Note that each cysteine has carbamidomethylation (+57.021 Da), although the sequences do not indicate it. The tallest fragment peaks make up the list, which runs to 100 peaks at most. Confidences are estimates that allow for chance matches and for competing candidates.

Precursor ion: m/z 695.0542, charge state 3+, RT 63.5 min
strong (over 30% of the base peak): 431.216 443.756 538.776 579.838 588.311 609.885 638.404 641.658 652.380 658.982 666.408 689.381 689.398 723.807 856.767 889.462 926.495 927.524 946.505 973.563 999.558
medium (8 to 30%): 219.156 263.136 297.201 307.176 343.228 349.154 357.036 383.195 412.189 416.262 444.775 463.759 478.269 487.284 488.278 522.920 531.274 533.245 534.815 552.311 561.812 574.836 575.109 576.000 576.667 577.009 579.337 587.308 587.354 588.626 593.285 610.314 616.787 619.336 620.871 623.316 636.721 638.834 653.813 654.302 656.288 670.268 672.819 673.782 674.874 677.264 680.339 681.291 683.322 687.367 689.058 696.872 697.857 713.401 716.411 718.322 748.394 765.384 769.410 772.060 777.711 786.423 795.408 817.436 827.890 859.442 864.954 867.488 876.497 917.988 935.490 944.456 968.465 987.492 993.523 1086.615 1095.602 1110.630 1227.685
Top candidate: EVERVVVDALSGLKGDLAGR (prob. 90%)
Mods: none
Formula: C89H155N27O30
Error: -1.2 ppm
Matched intensity: 22%
Bond coverage: 7 of 19
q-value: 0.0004
Precursor neutral mass: 2082.141 Da
Fragment annotation: 416.262 y(4), 443.756 y(9)^2+, 463.759 b(8)^2+, 478.269 y(10)-18^2+, 487.284 y(10)^2+, 534.815 y(11)-18^2+, 579.337 y(12)^2+, 588.311 y(6), 619.336 b(12)-17^2+, 689.058 precursor-18^3+, 689.381 precursor-17^3+, 716.411 y(7), 917.988 b(18)-17^2+, 926.495 b(8), 946.505 b(19)-17^2+, 1086.615 y(11), 1110.630 b(10)

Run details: The sample material stems from Bos taurus. Recorded for this sample: material: feces; setting: rewilded free-ranging herd, forest and coastal foraging; extract: microbial cell protein, in-gel tryptic digest. enzyme=trypsin. Tandem mass spectra were obtained on timsTOF Pro.